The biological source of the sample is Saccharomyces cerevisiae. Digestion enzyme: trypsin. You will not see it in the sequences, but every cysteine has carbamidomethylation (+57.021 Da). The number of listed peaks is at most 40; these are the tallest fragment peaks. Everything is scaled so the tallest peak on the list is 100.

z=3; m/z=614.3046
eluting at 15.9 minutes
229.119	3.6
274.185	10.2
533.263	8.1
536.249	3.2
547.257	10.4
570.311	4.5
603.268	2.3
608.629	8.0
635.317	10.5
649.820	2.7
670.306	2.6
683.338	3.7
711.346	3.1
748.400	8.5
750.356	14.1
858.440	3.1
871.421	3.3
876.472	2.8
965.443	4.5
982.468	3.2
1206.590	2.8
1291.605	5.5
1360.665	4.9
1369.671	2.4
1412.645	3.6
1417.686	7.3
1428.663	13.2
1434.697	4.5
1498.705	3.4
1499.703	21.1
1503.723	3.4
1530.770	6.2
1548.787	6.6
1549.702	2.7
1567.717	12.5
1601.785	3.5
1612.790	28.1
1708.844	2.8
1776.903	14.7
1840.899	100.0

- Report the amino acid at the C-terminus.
  R, arginine.

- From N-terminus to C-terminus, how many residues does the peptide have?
  The peptide is 15 residues long.

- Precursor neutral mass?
  Multiplying (m/z − 1.00728) by 3 gives a neutral mass of 1839.892 Da.

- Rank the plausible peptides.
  {"DLLAHYDHQIVM(+15.99)DVR": "99%"}

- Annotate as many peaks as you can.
  1840.899	prec
1612.790	y13
1499.703	y12
750.356	y12++
1428.663	y11
1567.717	b13
635.317	y5
547.257	b9++
274.185	y2
748.400	y6
608.629	prec-NH3+++
1548.787	y13-CH4SO
1291.605	y10
965.443	b8
1434.697	b12-H2O
229.119	b2
1503.723	b13-CH4SO
536.249	y4
858.440	y7-H2O
1206.590	b10
1708.844	y14-NH3
1549.702	b13-H2O

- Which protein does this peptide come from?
  Iron transport multicopper oxidase FET5 (FET5, P43561), residues 335 to 349.

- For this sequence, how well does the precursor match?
  Calculation gives m/z 614.3052, hence an error of -1.0 ppm.

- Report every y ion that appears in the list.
  y2, y4, y5, y6, y10, y11, y12 and y13.

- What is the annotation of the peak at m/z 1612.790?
  m/z: 1612.790 | Ion: y13 | Description: the last 13 residues (LAHYDHQIVMDVR), charge 1+